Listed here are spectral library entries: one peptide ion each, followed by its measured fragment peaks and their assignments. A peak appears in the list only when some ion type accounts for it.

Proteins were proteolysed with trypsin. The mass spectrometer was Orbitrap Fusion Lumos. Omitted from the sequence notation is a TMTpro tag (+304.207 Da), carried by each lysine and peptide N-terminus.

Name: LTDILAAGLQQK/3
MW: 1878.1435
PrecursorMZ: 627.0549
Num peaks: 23
200.102 3 int(AAG)
242.150 6 int(LQ)
305.213 4 whole tag
345.709 4 y3-NH3 2+
418.298 7 b1
451.320 46 y1
519.346 3 b2
561.366 4 y2-H2O
562.350 14 y2-NH3
579.378 36 y2
634.372 64 b3
689.424 6 y3-H2O
690.410 20 y3-NH3
707.436 21 y3
719.460 4 a4
747.456 100 b4
820.517 3 y4
860.539 36 b5
877.542 8 y5
931.577 19 b6
948.579 3 y6
1002.613 9 b7
1059.635 16 b8
How sure: 99%

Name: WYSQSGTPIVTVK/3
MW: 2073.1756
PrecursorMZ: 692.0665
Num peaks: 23
183.149 24 int(PI-CO)
211.144 22 int(PI)
305.214 7 whole tag
310.212 7 int(PIV)
411.260 4 int(TPIV)
451.320 100 y1
463.299 9 a1
491.294 21 b1
550.388 29 y2
651.436 54 y3
654.356 23 b2
723.379 6 b3-H2O
741.387 14 b3
750.504 28 y4
851.441 4 b4-H2O
863.586 5 y5
869.448 17 b4
956.477 8 b5
960.641 9 y6
1013.499 10 b6
1086.553 8 a7
1096.538 8 b7-H2O
1114.548 25 b7
How sure: 99%

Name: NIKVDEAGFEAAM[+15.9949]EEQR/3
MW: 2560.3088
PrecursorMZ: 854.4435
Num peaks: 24
175.118 5 y1
303.177 10 y2
305.214 5 whole tag
419.257 7 b1
432.218 5 y3
482.824 9 b3 2+
532.355 7 b4 2+
589.874 28 b5 2+
654.394 16 b6 2+
689.909 6 b7 2+
718.422 7 b8 2+
786.369 8 y7-CH4SO
791.952 7 b9 2+
833.111 100 precursor-CH4SO 3+
848.766 9 precursor-NH3 3+
856.475 8 b10 2+
915.412 6 y8-CH4SO
927.507 6 b12 2+
1190.539 5 y11-CH4SO
1254.536 5 y11
1319.585 13 y12-CH4SO
1383.582 5 y12
1434.604 7 y13-CH4SO
1533.675 5 y14-CH4SO
How sure: 99%

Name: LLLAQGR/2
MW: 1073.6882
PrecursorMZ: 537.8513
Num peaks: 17
175.119 44 y1
215.114 14 y2-NH3
232.140 12 y2
305.214 19 whole tag
343.172 16 y3-NH3
360.199 11 y3
390.303 22 a1
414.210 11 y4-NH3
418.299 81 b1
431.235 32 y4
527.292 11 y5-NH3
531.382 97 b2
544.319 29 y5
644.467 100 b3
657.403 56 y6
715.503 66 b4
843.560 24 b5
How sure: 99%